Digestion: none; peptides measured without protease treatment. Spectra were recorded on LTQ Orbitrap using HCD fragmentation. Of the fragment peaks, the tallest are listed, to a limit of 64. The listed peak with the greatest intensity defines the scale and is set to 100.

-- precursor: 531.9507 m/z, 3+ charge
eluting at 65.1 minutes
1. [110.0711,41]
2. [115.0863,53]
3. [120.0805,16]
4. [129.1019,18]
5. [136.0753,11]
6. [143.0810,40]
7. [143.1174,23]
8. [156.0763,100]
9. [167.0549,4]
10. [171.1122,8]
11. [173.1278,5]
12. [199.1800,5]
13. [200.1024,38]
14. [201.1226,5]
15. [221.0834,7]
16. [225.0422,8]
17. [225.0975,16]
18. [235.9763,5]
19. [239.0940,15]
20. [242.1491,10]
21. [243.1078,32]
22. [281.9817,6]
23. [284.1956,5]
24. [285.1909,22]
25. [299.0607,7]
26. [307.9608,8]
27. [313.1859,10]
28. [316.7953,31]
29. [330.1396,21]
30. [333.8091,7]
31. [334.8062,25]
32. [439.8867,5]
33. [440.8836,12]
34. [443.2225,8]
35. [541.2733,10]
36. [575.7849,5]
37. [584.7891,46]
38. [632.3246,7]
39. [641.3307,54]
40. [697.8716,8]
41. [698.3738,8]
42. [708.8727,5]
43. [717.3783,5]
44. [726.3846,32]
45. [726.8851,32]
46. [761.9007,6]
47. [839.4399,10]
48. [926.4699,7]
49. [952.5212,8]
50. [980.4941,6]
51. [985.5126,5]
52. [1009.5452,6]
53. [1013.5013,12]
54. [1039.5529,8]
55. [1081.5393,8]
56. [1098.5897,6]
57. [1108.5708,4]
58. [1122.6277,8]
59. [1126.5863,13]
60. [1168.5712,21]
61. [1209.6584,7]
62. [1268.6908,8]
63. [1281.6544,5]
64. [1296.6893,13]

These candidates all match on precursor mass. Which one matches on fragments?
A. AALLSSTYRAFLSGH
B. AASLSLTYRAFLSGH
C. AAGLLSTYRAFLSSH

Choose C, AAGLLSTYRAFLSSH. Matches among the b and y ions: 4 for A, 4 for B and 17 for C.

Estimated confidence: almost certain, 99%
Fragment annotation: 156.0763: y1 | 243.1078: y2 | 330.1396: y3 | 443.2225: y4 | 980.4941: y8 | 1081.5393: y9 | 541.2733: y9++ | 1168.5712: y10 | 584.7891: y10++ | 1281.6544: y11 | 641.3307: y11++ | 697.8716: y12++ | 726.3846: y13++ | 761.9007: y14++ | 143.0810: b2 | 200.1024: b3 | 313.1859: b4 | 225.0975: y2-H2O | 575.7849: y10-H2O++ | 632.3246: y11-H2O++ | 717.3783: y13-H2O++ | 115.0863: a2 | 285.1909: a4 | 143.1174: int GL-CO | 171.1122: int GL | 173.1278: int LS-CO | 201.1226: int LS | 242.1491: int AGL | 284.1956: int GLL | 110.0711: immonium H | 120.0805: immonium F | 136.0753: immonium Y | 698.3738: y12++ 13C | 726.8851: y13++ 13C